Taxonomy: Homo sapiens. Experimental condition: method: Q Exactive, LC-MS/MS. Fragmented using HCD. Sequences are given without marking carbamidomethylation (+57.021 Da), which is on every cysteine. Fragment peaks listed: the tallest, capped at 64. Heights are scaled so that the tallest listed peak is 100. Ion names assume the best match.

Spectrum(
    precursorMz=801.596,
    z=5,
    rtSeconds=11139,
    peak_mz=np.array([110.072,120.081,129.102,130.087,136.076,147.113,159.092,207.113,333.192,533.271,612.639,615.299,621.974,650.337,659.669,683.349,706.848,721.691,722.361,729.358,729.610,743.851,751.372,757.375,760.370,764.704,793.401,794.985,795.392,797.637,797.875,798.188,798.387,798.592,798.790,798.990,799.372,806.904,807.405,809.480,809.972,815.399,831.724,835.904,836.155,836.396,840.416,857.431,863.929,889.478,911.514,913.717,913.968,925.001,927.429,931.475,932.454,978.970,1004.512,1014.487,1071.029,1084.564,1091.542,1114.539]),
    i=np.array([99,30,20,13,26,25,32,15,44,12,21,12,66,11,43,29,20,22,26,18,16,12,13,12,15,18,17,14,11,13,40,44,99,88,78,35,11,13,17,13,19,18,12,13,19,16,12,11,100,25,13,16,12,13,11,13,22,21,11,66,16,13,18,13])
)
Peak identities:
147.11 y1
333.19 y2
533.27 y4
889.48 y8
1004.51 y9
1091.54 y10
743.85 y14^2+
978.97 y18^2+
1014.49 y19^2+
1071.03 y20^2+
706.85 b13^2+
757.38 b14^2+
806.90 b15^2+
863.93 b16^2+
932.45 b17^2+
621.97 b17^3+
659.67 b18^3+
683.35 b19^3+
721.69 b20^3+
764.70 b21^3+
129.10 y1-H2O
130.09 y1-NH3
798.39 b15-NH3^2+
798.19 precursor-NH3^5+
110.07 Imm-H
159.09 Imm-W
807.41 b15^2+ isotope
Top candidate: ARDTGNIGQERVDTVNHLADELINSGHSDAATIAEWK (0.90)
Elemental formula: C168H267N53O61; Calculated monoisotopic mass: 4002.9420 Da; Source protein: Spectrin beta chain, non-erythrocytic 1 (SPTBN1, Q01082); Residues: 1744-1780; Precursor neutral mass: 4002.944 Da; Stretches of unproven order: A1-D13, N24-H27, A30-I33, A34-E35